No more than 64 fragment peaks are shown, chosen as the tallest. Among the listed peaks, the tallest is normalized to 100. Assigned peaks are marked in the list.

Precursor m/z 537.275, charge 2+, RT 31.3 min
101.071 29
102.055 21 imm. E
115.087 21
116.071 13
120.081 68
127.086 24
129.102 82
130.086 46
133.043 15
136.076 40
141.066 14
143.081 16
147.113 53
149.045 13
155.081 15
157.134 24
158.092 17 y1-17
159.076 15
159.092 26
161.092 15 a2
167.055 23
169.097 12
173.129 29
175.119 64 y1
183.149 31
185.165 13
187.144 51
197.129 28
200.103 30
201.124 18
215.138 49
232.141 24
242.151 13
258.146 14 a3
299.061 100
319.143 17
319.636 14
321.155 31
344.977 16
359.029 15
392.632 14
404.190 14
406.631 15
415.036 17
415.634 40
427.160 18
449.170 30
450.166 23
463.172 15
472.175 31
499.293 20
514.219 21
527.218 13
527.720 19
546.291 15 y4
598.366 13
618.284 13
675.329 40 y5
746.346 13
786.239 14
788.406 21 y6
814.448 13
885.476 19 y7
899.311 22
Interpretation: TSPLEIEER
Confidence: 0.90
Molecular formula: C45H76N12O18 | Bond coverage: 5 of 8 | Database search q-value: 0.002 | From protein: Maltose/galactoside acetyltransferase domain-containing protein (PTTT1_LOCUS39957, A0A8J9T2P7) | Residues the ladder does not order: T1-S2, I6-E8

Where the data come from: Sample source (organism): Phaeodactylum tricornutum. 20 µg protein stacked in NuPAGE gel, in-gel trypsin digestion, tip-based strong cation exchange into 4 fractions, C18 desalting; nanoLC (Reprosil C18, 140 min gradient) on Q Exactive HF, data-dependent MS/MS. Sample details: strain: Pt1 CCMP2561; material: cells; time: 7 days. The protease here was trypsin. The fragmentation method was HCD, and the measurements were made on Q Exactive HF.